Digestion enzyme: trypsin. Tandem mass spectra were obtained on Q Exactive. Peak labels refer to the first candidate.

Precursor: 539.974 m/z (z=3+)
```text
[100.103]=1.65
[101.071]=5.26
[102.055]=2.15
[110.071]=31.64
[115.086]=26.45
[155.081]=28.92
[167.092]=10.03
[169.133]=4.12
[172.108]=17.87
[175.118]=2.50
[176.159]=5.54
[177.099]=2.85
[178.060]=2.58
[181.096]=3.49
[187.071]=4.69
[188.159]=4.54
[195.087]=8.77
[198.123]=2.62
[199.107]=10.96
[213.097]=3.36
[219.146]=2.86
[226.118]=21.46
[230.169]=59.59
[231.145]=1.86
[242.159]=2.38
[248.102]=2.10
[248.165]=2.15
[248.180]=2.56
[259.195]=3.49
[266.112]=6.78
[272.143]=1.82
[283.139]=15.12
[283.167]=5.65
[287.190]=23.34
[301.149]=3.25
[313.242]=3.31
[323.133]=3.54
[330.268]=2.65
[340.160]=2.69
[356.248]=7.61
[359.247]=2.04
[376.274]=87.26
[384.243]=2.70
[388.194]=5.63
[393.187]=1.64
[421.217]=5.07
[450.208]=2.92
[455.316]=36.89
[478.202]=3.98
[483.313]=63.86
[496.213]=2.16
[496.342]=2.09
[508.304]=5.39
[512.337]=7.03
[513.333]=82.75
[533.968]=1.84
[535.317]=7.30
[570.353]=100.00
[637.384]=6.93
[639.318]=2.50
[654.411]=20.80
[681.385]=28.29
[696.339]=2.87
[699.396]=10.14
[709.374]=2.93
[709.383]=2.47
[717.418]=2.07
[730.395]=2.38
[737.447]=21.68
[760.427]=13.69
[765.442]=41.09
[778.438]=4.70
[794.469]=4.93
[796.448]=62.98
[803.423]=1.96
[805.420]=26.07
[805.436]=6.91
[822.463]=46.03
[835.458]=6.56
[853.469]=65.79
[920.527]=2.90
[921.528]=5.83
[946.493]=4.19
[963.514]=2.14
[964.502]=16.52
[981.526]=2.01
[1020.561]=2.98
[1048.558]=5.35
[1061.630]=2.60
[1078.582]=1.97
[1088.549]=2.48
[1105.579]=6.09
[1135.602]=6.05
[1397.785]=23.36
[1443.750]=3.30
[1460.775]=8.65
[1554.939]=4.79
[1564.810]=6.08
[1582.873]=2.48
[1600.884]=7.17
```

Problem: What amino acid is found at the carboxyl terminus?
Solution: Lysine [K].

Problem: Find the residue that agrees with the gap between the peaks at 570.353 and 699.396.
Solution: The step is 129.043; glutamate (E) has residue mass 129.043 and matches it.

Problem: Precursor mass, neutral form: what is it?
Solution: Evaluating 3 × (m/z − 1.00728) gives 1616.900 Da.

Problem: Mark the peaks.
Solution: 376.274: y1, 513.333: y2, 570.353: y3, 699.396: y4, 796.448: y5, 853.469: y6, 981.526: y7, 1078.582: y8, 1135.602: y9, 287.190: b1, 384.243: b2, 483.313: b3, 637.384: b5, 765.442: b6, 822.463: b7, 1048.558: b9, 1105.579: b10, 359.247: y1-NH3, 681.385: y4-H2O, 778.438: y5-H2O, 835.458: y6-H2O, 963.514: y7-H2O, 964.502: y7-NH3, 805.436: b7-NH3, 1088.549: b10-NH3, 259.195: a1, 356.248: a2, 455.316: a3, 737.447: a6, 794.469: a7, 1020.561: a9, 533.968: precursor-H2O^3+, 155.081: GP internal, 167.092: GH-CO internal, 187.071: EG internal, 195.087: GH internal, 198.123: PQ-CO internal, 226.118: PQ internal, 283.139: GPQ internal, 340.160: GPQG internal, 101.071: immonium Q, 102.055: immonium E, 110.071: immonium H, 230.169: cleaved tag

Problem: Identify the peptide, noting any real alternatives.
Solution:
1. (tmt)-GPVGPQGPEGHK(tmt) | 0.99

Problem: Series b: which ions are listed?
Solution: b1, b2, b3, b5, b6, b7, b9 and b10.

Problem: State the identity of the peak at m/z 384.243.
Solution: m/z 384.243 is b2: the first 2 residues (GP), charge 1+.

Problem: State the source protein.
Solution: Uncharacterized protein (NEMVEDRAFT_v1g210881, A7SE62), residues 71 to 82.

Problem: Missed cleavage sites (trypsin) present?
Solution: None were missed.